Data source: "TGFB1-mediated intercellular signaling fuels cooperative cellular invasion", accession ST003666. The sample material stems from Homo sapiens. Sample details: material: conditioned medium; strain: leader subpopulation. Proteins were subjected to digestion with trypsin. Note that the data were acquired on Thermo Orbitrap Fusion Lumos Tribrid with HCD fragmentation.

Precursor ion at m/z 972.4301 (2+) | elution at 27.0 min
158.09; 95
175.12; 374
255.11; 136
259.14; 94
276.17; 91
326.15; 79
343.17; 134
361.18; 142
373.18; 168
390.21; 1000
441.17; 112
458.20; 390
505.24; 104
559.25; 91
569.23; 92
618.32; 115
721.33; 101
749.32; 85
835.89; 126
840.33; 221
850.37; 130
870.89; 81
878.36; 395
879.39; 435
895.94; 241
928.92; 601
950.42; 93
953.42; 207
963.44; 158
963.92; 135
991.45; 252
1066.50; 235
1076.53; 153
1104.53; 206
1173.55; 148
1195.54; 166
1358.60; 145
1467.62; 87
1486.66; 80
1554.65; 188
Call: ADRDQYELLC[Cysteinyl]LDNTR
Estimated confidence: highly likely, 90%
Competing matches: -
Modifications: cysteinylation on C10; Calculated mass: 1942.8513 Da; Precursor mass error: -2.9 ppm; Bonds covered: 13 of 14; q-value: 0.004; Protein match: Serotransferrin (TF, P02787); Species: Homo sapiens; Measured neutral mass: 1942.846 Da; Order not fixed by the main ion series: A1-D2
Fragment matches:
158.09; 95 y1-NH3+
175.12; 374 y1+
255.11; 136 unassigned
259.14; 94 y2-NH3+
276.17; 91 y2+
326.15; 79 b3-NH3+
343.17; 134 b3+
361.18; 142 unassigned
373.18; 168 y3-NH3+
390.21; 1000 y3+
441.17; 112 b4-NH3+
458.20; 390 b4+
505.24; 104 y4+
559.25; 91 unassigned
569.23; 92 b5-NH3+
618.32; 115 y5+
721.33; 101 a6+
749.32; 85 b6+
835.89; 126 unassigned
840.33; 221 y6+
850.37; 130 a7+
870.89; 81 y13-NH3++
878.36; 395 b7+
879.39; 435 y13++
895.94; 241 unassigned
928.92; 601 unassigned
950.42; 93 unassigned
953.42; 207 y7+
963.44; 158 unassigned
963.92; 135 precursor-NH3++
991.45; 252 b8+
1066.50; 235 y8+
1076.53; 153 a9+
1104.53; 206 b9+
1173.55; 148 unassigned
1195.54; 166 y9+
1358.60; 145 y10+
1467.62; 87 unassigned
1486.66; 80 y11+
1554.65; 188 b12+